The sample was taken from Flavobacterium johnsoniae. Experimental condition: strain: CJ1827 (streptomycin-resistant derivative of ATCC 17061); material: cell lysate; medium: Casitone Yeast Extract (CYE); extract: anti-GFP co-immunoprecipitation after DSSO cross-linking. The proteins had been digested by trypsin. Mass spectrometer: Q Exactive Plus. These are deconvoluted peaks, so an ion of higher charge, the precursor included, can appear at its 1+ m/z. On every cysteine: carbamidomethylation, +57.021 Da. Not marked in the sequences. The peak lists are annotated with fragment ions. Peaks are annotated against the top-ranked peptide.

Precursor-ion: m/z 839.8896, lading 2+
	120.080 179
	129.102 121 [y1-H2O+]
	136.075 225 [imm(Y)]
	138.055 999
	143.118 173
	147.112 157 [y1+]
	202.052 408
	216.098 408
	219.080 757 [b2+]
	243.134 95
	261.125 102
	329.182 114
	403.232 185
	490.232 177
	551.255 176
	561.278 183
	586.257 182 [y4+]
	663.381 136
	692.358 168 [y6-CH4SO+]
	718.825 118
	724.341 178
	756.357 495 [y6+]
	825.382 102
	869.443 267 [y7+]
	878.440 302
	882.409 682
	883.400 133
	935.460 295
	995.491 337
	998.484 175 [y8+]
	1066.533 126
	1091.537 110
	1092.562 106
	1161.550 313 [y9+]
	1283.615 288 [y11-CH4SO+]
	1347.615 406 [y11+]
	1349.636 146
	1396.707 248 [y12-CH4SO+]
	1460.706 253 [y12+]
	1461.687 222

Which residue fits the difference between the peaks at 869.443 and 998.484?
For a gap of 129.041, the match is glutamate (E), with residue mass 129.043.

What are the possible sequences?
AM(+15.99)LGEYELGLM(+15.99)YEK, high